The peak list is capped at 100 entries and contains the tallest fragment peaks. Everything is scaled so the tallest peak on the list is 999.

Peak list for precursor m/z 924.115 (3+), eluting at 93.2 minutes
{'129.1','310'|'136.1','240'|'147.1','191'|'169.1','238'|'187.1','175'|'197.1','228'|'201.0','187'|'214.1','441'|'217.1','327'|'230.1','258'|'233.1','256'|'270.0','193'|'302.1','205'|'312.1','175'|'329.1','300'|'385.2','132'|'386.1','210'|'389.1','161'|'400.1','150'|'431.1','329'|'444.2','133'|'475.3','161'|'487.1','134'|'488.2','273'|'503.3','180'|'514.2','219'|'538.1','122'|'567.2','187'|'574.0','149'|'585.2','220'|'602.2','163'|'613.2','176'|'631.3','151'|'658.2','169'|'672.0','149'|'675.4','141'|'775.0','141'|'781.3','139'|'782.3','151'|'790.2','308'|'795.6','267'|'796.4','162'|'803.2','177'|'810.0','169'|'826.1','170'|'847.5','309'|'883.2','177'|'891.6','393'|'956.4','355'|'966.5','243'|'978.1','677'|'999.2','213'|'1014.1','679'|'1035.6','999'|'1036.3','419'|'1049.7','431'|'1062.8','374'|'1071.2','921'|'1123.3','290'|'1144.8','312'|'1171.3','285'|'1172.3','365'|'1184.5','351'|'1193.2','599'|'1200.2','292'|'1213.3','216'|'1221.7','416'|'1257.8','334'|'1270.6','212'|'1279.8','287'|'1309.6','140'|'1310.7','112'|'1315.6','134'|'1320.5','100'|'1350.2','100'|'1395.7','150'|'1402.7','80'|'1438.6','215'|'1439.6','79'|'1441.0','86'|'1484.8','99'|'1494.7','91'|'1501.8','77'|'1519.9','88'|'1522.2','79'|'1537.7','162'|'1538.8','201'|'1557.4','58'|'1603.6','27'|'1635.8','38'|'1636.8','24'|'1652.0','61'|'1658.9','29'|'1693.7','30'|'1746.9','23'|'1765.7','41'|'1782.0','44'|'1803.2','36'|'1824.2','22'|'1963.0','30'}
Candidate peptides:
  VNDGPFADFNGVVEEVDYEK(+43.01)SRLK [weak]
Interpreted peaks: {"129.1": "y1-H2O", "136.1": "Imm-Y", "147.1": "y1", "197.1": "b2-NH3", "214.1": "b2", "312.1": "b3-NH3", "329.1": "b3", "386.1": "b4", "503.3": "y4", "602.2": "a6", "613.2": "b6-NH3", "810.0": "y13-H2O^2+", "847.5": "y14^2+", "966.5": "y7", "978.1": "y16^2+", "1035.6": "y17^2+", "1071.2": "y18^2+", "1144.8": "y19^2+", "1193.2": "y20^2+", "1221.7": "y21^2+", "1309.6": "y10", "1310.7": "y10 M+1", "1438.6": "y11", "1439.6": "y11 M+1", "1537.7": "y12", "1693.7": "y14"}

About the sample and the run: Peptides were produced with trypsin as the protease. MS/MS on Orbitrap Fusion, fragmentation by HCD. Fragments were measured at unit resolution, so match them within 0.5 m/z.